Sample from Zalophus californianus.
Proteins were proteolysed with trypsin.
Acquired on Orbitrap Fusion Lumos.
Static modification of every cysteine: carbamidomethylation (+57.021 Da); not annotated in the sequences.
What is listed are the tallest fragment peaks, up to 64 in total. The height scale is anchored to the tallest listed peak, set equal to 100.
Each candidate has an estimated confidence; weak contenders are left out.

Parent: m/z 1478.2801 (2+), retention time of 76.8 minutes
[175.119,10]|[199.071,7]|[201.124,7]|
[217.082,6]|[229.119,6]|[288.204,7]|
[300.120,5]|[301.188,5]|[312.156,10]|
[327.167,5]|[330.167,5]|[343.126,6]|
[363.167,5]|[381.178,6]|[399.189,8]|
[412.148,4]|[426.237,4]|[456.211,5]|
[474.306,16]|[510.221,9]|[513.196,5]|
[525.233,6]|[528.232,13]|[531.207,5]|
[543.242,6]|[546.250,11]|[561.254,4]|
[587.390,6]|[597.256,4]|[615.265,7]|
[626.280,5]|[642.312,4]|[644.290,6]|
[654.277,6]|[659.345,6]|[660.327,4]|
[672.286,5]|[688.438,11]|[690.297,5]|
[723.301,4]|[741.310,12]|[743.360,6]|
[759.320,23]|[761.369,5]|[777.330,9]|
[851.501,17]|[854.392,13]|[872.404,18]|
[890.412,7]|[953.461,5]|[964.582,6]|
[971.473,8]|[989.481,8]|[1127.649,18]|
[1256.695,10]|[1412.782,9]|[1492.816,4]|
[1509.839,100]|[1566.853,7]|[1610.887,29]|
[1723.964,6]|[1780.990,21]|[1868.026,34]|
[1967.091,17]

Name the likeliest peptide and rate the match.
EVTSESGSIVVSGLTPGVEYIYTISVLR (confidence 0.99)

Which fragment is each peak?
175.119 [y1] | 288.204 [y2] | 474.306 [y4] | 587.390 [y5] | 688.438 [y6] | 851.501 [y7] | 964.582 [y8] | 1127.649 [y9] | 1256.695 [y10] | 1412.782 [y12] | 1509.839 [y13] | 1610.887 [y14] | 1723.964 [y15] | 1780.990 [y16] | 1868.026 [y17] | 1967.091 [y18] | 229.119 [b2] | 330.167 [b3] | 690.297 [b7] | 777.330 [b8] | 890.412 [b9] | 989.481 [b10] | 1492.816 [y13-NH3] | 312.156 [b3-H2O] | 399.189 [b4-H2O] | 528.232 [b5-H2O] | 615.265 [b6-H2O] | 672.286 [b7-H2O] | 759.320 [b8-H2O] | 872.404 [b9-H2O] | 971.473 [b10-H2O] | 201.124 [a2] | 199.071 [int. SE-H2O] | 217.082 [int. SE] | 659.345 [int. PGVEYI]

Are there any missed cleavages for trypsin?
No site was missed.